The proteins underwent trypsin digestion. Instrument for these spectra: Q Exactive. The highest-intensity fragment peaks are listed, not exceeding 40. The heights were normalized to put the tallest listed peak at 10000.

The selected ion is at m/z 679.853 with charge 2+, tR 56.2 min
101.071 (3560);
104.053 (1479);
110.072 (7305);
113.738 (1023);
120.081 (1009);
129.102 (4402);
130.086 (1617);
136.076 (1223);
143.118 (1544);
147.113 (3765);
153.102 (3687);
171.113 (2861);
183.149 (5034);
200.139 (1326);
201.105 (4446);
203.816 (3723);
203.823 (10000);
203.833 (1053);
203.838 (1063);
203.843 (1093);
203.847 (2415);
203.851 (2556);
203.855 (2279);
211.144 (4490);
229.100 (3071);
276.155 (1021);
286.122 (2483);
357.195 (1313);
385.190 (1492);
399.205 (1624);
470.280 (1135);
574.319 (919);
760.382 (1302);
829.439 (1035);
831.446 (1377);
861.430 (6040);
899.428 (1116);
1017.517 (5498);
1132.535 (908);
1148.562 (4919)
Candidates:
1) LPMGVTGENLAEK, near certain
Modified residues: none; Theoretical neutral mass: 1357.6912 Da; Intensity explained: 44%; Bond coverage: 9 of 12; Residues the ladder does not order: L1-P2, G7-E8, L10-A11
Ions assigned: 104.053 -> Imm-M; 129.102 -> y1-H2O; 130.086 -> y1-NH3; 147.113 -> y1; 183.149 -> a2; 211.144 -> b2; 276.155 -> y2; 286.122 -> internal PMG; 385.190 -> internal PMGV; 399.205 -> b4; 574.319 -> y5; 760.382 -> y7; 861.430 -> y8; 899.428 -> b9; 1017.517 -> y10; 1148.562 -> y11